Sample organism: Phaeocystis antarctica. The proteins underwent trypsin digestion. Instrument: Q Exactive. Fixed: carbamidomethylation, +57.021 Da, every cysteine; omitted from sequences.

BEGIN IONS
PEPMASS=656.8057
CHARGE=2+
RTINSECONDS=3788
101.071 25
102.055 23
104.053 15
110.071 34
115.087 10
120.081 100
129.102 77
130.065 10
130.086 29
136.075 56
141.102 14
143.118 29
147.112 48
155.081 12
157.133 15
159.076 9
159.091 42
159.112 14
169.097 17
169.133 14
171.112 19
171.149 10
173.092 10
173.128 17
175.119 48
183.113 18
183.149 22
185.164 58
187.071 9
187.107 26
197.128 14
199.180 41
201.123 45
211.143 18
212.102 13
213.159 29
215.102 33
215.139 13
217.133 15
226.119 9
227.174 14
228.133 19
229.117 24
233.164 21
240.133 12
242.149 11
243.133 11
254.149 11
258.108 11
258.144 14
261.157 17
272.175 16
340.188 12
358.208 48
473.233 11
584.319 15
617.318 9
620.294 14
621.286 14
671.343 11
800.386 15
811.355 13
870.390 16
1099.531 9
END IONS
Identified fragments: 147.112 [y1 +K], 261.157 [y2 +N], 358.208 [y3 +P], 473.233 [y4 +D], 620.294 [y5 +F], 870.390 [y7 +SY], 215.102 [b2 +VD], 129.102 [y1-H2O], 130.086 [y1-NH3], 187.107 [a2], 102.055 [imm E], 120.081 [imm F], 136.075 [imm Y]
Peptide call: VDVESYFDPNK (firm)
Modifications: none
Formula: C59H85N13O21
Error: -1.1 ppm
Share of listed intensity explained: 35%
Cleavages seen: 7 of 10
Protein: Ketosynthase family 3 (KS3) domain-containing protein (PANT1444_LOCUS21602, A0A7S0I5Z8)
Location: 76-86
Taxon: Phaeocystis antarctica
Stretches of unproven order: V1-D2, V3-E4, S5-Y6